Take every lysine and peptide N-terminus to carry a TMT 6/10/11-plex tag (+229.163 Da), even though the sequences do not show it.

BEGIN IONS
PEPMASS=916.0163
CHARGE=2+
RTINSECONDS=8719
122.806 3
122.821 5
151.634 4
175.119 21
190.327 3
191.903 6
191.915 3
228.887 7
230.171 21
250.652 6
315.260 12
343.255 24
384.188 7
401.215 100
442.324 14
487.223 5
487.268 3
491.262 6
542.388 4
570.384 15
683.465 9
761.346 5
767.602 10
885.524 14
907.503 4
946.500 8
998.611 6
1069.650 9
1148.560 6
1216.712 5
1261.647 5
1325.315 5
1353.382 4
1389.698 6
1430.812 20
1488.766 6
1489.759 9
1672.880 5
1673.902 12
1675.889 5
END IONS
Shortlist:
#1 IVQLSDLAFVDPER [high, 99%]
Modifications: only the fixed ones; Elemental formula: C80[13C]4H136N19[15N]O25; Calculated monoisotopic mass: 1830.0090 Da; Intensity explained: 77%; Cleavages seen: 10 of 13; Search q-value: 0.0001
Marked peaks:
  175.119 y1
  230.171 intact tag
  315.260 a1
  343.255 b1
  384.188 y3-NH3
  401.215 y3
  442.324 b2
  542.388 a3
  570.384 b3
  683.465 b4
  885.524 b6
  907.503 parent-NH3^2
  946.500 y8
  998.611 b7
  1069.650 b8
  1148.560 y10
  1216.712 b9
  1261.647 y11
  1389.698 y12
  1430.812 b11
  1488.766 y13
  1489.759 y13 M+1

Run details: Species sampled: Lacticaseibacillus rhamnosus. The sample: strain: BS-Pro-8 (KCTC 15876BP); material: bacterial vesicles (extracellular vesicles and cell-derived vesicles, pooled); method: TMT 6-plex, nano-LC C18, Orbitrap Exploris 480; tmt channels: extracellular vesicles and cell-derived vesicles. The digesting enzyme was trypsin. These are HCD spectra.